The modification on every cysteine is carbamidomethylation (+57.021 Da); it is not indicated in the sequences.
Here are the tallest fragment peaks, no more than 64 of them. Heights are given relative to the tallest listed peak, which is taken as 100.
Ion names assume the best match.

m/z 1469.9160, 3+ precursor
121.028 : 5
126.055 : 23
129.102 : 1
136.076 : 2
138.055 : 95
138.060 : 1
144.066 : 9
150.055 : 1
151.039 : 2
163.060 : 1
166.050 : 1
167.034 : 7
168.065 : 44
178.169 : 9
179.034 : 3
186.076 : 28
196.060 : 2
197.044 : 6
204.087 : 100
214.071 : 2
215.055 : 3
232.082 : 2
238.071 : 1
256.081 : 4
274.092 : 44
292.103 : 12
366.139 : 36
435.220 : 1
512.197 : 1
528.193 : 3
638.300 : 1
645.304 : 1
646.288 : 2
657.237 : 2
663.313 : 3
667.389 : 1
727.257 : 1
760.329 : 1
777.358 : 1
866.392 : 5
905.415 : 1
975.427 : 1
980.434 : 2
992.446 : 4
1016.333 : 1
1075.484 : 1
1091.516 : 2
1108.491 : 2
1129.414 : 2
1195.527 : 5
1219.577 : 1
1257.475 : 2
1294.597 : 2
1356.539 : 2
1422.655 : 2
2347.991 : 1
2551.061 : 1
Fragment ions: 435.220 = y_4 | 663.313 = y_6 +PM | 777.358 = y_7 +N | 905.415 = y_9 +GA | 992.446 = y_10 +S | 1091.516 = y_11 +V | 1219.577 = y_12 +Q | 727.257 = b_6 | 1016.333 = b_8 +CE | 1129.414 = b_9 +L | 1257.475 = b_10 +Q | 1356.539 = b_11 +V | 129.102 = y_1-H2O | 645.304 = y_6-H2O | 646.288 = y_6-NH3 | 760.329 = y_7-NH3 | 975.427 = y_10-NH3 | 138.055 = oxonium HexNAc fragment | 144.066 = oxonium HexNAc fragment | 168.065 = oxonium HexNAc-2H2O | 186.076 = oxonium HexNAc-H2O | 204.087 = oxonium HexNAc | 274.092 = oxonium NeuAc-H2O | 292.103 = oxonium NeuAc | 366.139 = oxonium HexHexNAc | 512.197 = oxonium HexHexNAcFuc | 528.193 = oxonium Hex2HexNAc | 657.237 = oxonium HexHexNAcNeuAc | 2347.991 = Y0 | 2551.061 = Y1 | 136.076 = imm. Y
Proposed peptide: DEGDYFCELQVSGANPMSSN[Glycan:HexNAc4Hex5Fuc1NeuAc1]K (90%)
Modified residues: an N-glycan of composition HexNAc4Hex5Fuc1NeuAc1 on N20
Calculated monoisotopic mass: 4406.7082 Da
Error: +4.1 ppm
Bonds covered: 9 of 20
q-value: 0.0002
From protein: Thy-1 membrane glycoprotein (Thy1, P01831)
Location: 99-119
Protein's organism: Mus musculus
Precursor neutral mass: 4406.726 Da
Stretches of unproven order: D1-F6, C7-E8, G13-A14, P16-M17, S18-K21

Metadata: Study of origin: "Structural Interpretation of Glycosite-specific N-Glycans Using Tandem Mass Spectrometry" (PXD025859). Conditions of this sample: organism: Mus musculus; material: brain; treatment: untreated; extract: C18 desalting, MAX then HILIC glycopeptide enrichment. The proteins underwent trypsin digestion. Instrument: Orbitrap Fusion Lumos (fragmentation by HCD).